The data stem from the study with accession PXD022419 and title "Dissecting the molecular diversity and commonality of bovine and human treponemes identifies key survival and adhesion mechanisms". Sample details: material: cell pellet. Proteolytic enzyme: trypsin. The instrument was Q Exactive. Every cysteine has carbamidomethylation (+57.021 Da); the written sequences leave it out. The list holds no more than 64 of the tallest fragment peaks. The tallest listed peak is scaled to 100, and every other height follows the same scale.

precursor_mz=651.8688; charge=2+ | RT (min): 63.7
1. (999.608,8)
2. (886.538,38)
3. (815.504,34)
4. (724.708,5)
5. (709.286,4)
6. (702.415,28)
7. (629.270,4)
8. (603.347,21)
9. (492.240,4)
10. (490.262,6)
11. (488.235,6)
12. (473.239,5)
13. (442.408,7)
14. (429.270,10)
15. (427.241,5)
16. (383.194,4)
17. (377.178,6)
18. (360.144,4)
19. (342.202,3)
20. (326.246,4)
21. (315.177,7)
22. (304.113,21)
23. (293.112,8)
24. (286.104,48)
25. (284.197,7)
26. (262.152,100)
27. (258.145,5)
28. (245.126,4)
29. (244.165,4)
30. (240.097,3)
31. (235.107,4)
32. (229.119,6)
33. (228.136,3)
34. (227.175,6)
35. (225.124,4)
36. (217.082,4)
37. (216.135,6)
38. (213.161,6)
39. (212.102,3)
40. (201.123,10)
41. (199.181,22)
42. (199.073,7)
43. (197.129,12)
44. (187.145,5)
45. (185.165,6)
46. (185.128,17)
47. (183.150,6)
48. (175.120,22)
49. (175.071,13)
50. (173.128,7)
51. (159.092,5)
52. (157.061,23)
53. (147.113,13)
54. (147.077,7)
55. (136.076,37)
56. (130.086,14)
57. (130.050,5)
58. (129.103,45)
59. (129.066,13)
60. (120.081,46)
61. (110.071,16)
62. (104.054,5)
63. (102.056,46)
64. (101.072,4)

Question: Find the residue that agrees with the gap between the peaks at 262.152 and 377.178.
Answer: The gap amounts to 115.026; the matching residue is aspartate (D) at residue mass 115.027.

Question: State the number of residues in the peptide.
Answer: It contains 12 residues.

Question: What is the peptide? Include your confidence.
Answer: SSEIALVLLDSR
Probability correct: 0.99

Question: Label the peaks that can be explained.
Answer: 175.120 [y1 +R], 262.152 [y2 +S], 377.178 [y3 +D], 490.262 [y4 +L], 603.347 [y5 +L], 702.415 [y6 +V], 815.504 [y7 +L], 886.538 [y8 +A], 175.071 [b2 +SS], 304.113 [b3 +E], 488.235 [b5 +IA], 245.126 [y2-NH3], 473.239 [y4-NH3], 157.061 [b2-H2O], 286.104 [b3-H2O], 147.077 [a2], 185.128 [internal-IA], 185.165 [internal-LV-CO], 199.073 [internal-SE-H2O], 199.181 [internal-LL-CO], 201.123 [internal-LD-CO], 213.161 [internal-LV], 217.082 [internal-SE], 227.175 [internal-LL], 229.119 [internal-LD], 284.197 [internal-ALV], 326.246 [internal-LVL], 342.202 [internal-LLD], 102.056 [immonium E]

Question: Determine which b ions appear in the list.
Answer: b2, b3 and b5.

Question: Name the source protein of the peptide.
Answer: Elongation factor G (fusA, A0A0B7GUM4, Treponema phagedenis), residues 96 to 107.

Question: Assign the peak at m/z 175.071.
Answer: m/z 175.071: b2, the first 2 residues (SS), charge 1+.

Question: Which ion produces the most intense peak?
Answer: The ion observed at m/z 262.152 is y2. It represents the last 2 residues (SR), charge 1+.